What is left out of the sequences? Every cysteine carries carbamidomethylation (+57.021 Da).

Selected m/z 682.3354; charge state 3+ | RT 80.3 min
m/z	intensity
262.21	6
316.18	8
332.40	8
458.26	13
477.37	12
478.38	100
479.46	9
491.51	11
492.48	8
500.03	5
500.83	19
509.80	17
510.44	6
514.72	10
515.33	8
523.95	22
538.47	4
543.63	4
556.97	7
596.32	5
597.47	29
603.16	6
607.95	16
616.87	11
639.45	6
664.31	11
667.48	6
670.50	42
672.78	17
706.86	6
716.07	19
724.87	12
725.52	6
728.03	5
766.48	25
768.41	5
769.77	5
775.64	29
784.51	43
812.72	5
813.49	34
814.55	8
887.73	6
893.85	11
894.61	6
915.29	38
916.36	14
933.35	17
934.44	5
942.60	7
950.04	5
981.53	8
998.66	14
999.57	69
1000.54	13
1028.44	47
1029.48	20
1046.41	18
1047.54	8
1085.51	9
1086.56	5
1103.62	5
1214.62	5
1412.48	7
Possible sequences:
1) VYSMAFNNALSHQYKSGK [0.60]
Observed mass: 2043.984 Da
Interpreted peaks:
500.03 → b(9)(2+)
515.33 → y(9)-H2O(2+)
607.95 → y(11)-H2O(2+)
616.87 → y(11)(2+)
813.49 → b(7)
814.55 → b(7) iso1
950.04 → b(17)(2+)
998.66 → b(9)
1214.62 → y(11)-H2O

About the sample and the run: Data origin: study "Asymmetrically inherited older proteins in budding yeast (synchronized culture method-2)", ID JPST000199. Sample: Saccharomyces cerevisiae. The sample: run type: fraction series; material: mother cells; time: one synchronized cell cycle from virgin G1 cells; fraction: 2. The peptides result from digestion with trypsin. The experiment used LTQ Orbitrap as its mass spectrometer. MS2 resolution: low (0.5 m/z tolerance).